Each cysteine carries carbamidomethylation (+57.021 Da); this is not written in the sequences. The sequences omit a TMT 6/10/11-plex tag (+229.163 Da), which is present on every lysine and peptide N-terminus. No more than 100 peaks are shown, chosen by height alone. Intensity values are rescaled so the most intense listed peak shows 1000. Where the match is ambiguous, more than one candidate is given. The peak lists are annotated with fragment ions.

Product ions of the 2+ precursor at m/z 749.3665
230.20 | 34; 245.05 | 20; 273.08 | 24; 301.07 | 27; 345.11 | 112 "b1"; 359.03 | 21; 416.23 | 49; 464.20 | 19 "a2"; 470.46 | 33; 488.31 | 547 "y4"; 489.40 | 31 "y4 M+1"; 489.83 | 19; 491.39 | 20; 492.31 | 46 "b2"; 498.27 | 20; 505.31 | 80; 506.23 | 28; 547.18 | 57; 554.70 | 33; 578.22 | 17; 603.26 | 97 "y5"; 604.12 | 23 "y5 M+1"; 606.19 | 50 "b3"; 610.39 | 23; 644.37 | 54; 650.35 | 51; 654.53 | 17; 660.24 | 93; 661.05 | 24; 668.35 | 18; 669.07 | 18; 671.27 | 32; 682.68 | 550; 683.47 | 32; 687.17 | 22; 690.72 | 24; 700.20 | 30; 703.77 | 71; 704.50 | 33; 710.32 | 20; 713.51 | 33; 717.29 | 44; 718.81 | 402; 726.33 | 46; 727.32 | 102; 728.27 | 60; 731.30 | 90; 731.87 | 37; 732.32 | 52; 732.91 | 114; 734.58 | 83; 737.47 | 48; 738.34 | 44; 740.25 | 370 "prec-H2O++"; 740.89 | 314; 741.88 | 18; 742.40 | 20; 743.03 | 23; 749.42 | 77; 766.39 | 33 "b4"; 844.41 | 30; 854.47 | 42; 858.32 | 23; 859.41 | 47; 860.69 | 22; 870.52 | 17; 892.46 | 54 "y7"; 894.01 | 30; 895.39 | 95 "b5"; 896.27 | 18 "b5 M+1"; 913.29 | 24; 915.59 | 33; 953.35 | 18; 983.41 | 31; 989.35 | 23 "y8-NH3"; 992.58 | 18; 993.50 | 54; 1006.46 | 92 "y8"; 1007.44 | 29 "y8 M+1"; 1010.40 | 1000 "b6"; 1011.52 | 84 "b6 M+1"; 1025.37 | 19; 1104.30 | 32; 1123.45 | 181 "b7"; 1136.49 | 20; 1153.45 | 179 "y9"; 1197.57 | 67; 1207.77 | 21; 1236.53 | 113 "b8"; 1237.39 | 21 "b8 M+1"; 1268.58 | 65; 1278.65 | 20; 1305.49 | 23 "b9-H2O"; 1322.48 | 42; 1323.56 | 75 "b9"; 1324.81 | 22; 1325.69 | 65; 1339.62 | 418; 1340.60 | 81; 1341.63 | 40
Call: DFNCEDIISR [near certain]
Chemical formula: C60[13C]4H101N16[15N]O22S
Calculated monoisotopic mass: 1496.7132 Da
Bonds covered: 9 of 9
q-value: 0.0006
Observed mass: 1496.718 Da
Order taken from the database: none

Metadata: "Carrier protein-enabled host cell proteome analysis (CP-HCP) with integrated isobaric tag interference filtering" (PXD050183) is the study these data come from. Sample from Escherichia coli. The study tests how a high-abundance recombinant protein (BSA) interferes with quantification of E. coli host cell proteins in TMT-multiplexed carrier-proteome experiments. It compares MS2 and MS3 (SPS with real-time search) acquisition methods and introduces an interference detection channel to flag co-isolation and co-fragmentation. Recorded for this sample: strain: DH5-alpha; material: cell lysate digest; medium: LB broth. The digesting enzyme was trypsin. Fragmentation: CID; instrument: Orbitrap Fusion. Expect fragment mass errors of up to 0.5 m/z.